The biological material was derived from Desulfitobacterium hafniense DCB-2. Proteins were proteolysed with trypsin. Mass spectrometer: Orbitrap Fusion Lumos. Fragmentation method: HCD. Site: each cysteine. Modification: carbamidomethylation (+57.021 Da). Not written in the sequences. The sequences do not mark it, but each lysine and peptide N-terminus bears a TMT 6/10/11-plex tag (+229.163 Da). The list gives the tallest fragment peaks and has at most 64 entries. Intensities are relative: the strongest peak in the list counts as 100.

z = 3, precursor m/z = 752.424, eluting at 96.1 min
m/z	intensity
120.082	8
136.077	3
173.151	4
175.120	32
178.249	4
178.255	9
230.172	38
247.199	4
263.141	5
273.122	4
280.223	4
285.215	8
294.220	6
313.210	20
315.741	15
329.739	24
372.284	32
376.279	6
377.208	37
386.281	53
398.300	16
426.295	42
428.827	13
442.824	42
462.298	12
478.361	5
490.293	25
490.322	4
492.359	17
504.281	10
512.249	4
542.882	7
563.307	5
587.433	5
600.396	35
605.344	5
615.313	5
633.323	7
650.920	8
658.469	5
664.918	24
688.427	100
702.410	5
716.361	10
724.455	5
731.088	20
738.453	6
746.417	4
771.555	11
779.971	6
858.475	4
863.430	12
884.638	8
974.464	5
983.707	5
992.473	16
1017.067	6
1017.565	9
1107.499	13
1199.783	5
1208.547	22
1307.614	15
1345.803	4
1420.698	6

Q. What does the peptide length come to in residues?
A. Residue count: 15.

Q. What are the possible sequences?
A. KALIVTDEFM(+15.99)ETIDR (confidence 99%)

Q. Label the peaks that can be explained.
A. {"120.082": "F immonium", "175.120": "y1", "230.172": "whole tag", "273.122": "y2-17", "294.220": "b1^2", "329.739": "b2^2", "386.281": "b3^2", "442.824": "b4^2", "492.359": "b5^2", "504.281": "y4", "542.882": "b6^2", "587.433": "b1", "600.396": "b7^2", "615.313": "y5-18", "633.323": "y5", "658.469": "b2", "664.918": "b8^2", "716.361": "y6-64", "731.088": "precursor-64^3", "738.453": "b9^2", "746.417": "precursor-18^3", "771.555": "b3", "863.430": "y7-64", "884.638": "b4", "983.707": "b5", "992.473": "y8-64", "1107.499": "y9-64", "1199.783": "b7", "1208.547": "y10-64", "1307.614": "y11-64", "1420.698": "y12-64"}

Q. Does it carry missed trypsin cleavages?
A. Uncut after K1; total 1.